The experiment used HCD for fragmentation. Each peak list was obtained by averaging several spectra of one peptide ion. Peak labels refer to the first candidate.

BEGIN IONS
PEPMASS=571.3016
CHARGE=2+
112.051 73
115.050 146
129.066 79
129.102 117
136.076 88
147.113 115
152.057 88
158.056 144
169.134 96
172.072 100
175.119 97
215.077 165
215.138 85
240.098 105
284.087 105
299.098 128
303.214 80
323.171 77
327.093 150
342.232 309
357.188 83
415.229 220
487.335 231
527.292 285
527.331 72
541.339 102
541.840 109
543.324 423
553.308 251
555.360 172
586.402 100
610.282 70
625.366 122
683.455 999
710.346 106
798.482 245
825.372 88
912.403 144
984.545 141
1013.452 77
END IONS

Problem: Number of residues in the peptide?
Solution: A total of 10 residues.

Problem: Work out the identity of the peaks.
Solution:
  147.113 y(1) +K
  303.214 y(2) +R
  487.335 y(4) +AI
  586.402 y(5) +V
  683.455 y(6) +P
  342.232 y(6)^2+
  798.482 y(7) +D
  984.545 y(9) +GE
  158.056 b(1) +(+43.01)-N
  215.077 b(2) +G
  129.102 y(1)-H2O
  327.093 b(3)-NH3

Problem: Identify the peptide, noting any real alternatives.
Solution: (+43.01)-NGEDPVAIRK (0.99)

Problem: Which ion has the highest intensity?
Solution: m/z 683.455 corresponds to y(6), i.e. the last 6 residues (PVAIRK), charge 1+.

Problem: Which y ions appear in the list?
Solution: y1, y2, y4, y5, y6, y7 and y9.

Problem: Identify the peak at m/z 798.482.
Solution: The peak at m/z 798.482 is y(7): the last 7 residues (DPVAIRK), charge 1+.

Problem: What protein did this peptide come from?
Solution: Succinate dehydrogenase flavoprotein subunit (sdhA, P0AC41), residues 452 to 461.